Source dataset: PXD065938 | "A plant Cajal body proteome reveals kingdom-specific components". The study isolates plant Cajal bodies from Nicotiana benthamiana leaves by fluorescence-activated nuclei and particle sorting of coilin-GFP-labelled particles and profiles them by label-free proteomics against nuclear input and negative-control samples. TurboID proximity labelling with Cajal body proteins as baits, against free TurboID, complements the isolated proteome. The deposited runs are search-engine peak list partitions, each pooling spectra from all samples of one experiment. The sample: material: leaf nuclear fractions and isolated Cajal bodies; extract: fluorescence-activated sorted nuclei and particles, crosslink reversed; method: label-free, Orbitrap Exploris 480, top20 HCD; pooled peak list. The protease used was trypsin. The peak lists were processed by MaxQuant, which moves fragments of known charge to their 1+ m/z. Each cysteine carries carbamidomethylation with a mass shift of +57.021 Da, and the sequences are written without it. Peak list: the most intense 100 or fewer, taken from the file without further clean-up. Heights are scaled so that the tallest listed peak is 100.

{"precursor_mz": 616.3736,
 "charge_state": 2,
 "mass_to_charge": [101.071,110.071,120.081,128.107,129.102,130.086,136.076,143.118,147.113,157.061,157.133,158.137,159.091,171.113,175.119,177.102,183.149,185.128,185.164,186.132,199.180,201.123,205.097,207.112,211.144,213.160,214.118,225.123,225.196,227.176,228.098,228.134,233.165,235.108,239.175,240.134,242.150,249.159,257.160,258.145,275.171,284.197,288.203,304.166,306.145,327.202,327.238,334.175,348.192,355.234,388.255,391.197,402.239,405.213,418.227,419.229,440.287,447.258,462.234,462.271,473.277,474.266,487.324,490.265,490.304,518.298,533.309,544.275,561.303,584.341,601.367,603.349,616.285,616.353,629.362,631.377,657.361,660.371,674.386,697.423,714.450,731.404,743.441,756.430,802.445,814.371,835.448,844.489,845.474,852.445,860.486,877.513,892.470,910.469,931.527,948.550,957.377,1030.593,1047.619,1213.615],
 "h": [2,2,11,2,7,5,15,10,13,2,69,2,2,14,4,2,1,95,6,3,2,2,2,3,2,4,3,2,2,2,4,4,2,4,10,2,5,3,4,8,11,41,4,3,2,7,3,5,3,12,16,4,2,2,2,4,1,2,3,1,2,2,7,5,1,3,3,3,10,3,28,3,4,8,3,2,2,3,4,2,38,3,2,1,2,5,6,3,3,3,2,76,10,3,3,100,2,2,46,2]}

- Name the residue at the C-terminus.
  Lysine (K)

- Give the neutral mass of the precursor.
  1230.733 Da, the result of (m/z minus 1.00728) times 2.

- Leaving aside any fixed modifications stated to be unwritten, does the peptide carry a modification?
  No modification to report.

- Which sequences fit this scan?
  1. ALVAYLNVLQK 99%

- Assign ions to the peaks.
  y1: 147.113
y2: 275.171
y3: 388.255
y4: 487.324
y5: 601.367
y6: 714.450
y7: 877.513
y8: 948.550
y9: 1047.619
b2: 185.128
b3: 284.197
b4: 355.234
b5: 518.298
b6: 631.377
b8: 844.489
y1-H2O: 129.102
y1-NH3: 130.086
y2-H2O: 257.160
y2-NH3: 258.145
y5-NH3: 584.341
y6-NH3: 697.423
y7-NH3: 860.486
y8-NH3: 931.527
y9-NH3: 1030.593
a2: 157.133
a4: 327.238
a5: 490.304
internal-VA-CO: 143.118
internal-VA: 171.113
internal-LV-CO: 185.164
internal-AY-CO: 207.112
internal-LV: 213.160
internal-NV: 214.118
internal-LN: 228.134
internal-AY: 235.108
internal-LQ: 242.150
internal-LNV: 327.202
internal-VAY: 334.175
internal-AYL: 348.192
internal-YLN: 391.197
internal-LNVL: 440.287
internal-LVAY: 447.258
internal-AYLN: 462.234
internal-YLNV: 490.265
Q immonium: 101.071
Y immonium: 136.076
a2 M+1: 158.137
b2 M+1: 186.132

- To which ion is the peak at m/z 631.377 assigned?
  What appears at m/z 631.377 is b6, namely the first 6 residues (ALVAYL), charge 1+.

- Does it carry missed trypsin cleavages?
  Count: 0.

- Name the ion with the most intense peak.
  For m/z 948.550, the assignment is y8: the last 8 residues (AYLNVLQK), charge 1+.

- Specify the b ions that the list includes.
  b2, b3, b4, b5, b6 and b8.